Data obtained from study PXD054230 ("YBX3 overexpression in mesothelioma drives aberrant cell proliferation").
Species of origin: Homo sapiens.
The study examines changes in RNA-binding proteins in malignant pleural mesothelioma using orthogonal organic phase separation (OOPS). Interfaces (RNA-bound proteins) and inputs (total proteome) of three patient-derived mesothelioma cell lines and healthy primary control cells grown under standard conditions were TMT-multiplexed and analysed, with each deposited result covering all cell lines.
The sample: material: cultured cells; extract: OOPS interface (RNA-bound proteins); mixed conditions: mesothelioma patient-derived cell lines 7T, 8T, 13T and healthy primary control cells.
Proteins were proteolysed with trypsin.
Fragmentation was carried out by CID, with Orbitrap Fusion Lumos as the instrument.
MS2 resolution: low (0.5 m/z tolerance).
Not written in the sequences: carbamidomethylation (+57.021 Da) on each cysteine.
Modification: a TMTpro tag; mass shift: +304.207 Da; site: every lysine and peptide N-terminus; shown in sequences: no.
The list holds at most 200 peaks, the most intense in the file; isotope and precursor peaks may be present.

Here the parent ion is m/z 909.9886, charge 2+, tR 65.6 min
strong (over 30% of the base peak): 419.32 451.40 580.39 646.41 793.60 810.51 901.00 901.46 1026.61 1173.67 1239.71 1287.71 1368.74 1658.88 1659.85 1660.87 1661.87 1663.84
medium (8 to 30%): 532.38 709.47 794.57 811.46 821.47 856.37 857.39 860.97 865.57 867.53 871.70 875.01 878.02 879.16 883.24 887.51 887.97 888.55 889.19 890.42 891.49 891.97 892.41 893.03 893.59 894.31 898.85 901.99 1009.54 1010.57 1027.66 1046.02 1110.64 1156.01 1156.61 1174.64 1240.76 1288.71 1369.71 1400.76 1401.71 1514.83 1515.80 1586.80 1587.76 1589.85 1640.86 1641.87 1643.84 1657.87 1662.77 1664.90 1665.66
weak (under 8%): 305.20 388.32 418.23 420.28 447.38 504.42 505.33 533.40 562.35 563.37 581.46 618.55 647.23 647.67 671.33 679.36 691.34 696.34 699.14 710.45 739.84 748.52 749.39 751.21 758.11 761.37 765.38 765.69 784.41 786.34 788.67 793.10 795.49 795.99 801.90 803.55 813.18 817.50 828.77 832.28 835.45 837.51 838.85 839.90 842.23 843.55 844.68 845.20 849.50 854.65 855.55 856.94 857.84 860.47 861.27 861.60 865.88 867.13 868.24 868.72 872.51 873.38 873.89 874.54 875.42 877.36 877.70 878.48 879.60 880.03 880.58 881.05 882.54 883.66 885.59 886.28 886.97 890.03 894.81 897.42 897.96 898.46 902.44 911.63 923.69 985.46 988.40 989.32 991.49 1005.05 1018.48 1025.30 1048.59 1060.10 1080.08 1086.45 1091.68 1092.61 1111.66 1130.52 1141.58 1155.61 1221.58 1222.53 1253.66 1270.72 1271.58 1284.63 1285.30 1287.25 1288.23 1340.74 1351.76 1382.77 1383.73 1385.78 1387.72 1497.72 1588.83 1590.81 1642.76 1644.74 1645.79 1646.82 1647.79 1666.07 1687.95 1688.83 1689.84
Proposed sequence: NLNFDTTEEK (0.99)
Modified residues: only the fixed ones; Precursor mass error: -1.6 ppm; Explained intensity: 36%; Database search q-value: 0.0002; Species: Homo sapiens; Neutral mass: 1817.963 Da
Ion assignments:
- b1, 419.32
- b1 M+1, 420.28
- y1, 451.40
- a2, 504.42
- b2, 532.38
- b2 M+1, 533.40
- y2, 580.39
- y2 M+1, 581.46
- a3, 618.55
- b3, 646.41
- b3 M+1, 647.23
- y3, 709.47
- y3 M+1, 710.45
- b4, 793.60
- b4 M+1, 794.57
- y4, 810.51
- y4 M+1, 811.46
- b5-NH3, 891.49
- prec-H2O 2+, 901.46
- b6 or y6-NH3, 1009.54
- y6, 1026.61
- y6 M+1, 1027.66
- b7-H2O, 1092.61
- b7, 1110.64
- b7 M+1, 1111.66
- y7-H2O, 1155.61
- y7-NH3, 1156.61
- y7, 1173.67
- y7 M+1, 1174.64
- b8, 1239.71
- b8 M+1, 1240.76
- y8-NH3, 1270.72
- y8-NH3 M+1, 1271.58
- y8, 1287.71
- b9-NH3, 1351.76
- b9, 1368.74
- b9 M+1, 1369.71
- y9-H2O, 1382.77
- y9, 1400.76
- y9 M+1, 1401.71